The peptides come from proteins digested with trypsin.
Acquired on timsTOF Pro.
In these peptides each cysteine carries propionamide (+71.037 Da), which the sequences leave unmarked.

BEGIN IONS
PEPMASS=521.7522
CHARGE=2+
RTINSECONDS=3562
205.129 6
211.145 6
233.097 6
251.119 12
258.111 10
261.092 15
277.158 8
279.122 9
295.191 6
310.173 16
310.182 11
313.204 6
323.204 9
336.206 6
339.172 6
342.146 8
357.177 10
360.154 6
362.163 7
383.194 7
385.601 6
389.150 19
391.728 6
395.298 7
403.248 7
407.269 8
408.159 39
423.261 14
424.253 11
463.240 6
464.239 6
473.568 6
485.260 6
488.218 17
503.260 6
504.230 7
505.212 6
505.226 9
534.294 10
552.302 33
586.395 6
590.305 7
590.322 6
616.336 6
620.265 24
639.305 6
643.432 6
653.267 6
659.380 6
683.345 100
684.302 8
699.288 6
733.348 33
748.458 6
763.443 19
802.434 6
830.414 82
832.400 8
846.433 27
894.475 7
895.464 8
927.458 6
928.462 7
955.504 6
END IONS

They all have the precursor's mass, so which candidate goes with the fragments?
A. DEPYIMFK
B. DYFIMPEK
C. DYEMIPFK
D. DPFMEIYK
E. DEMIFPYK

Option D.

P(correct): 99%
Identified fragments:
ion	m/z
y2+	310.173
b3-H2O+	342.146
b3+	360.154
internal FME	408.159
y3+	423.261
y7++	464.239
internal PFME	505.212
y4-H2O+	534.294
y4+	552.302
y5+	683.345
y6+	830.414
y7+	927.458
y7+ isotope	928.462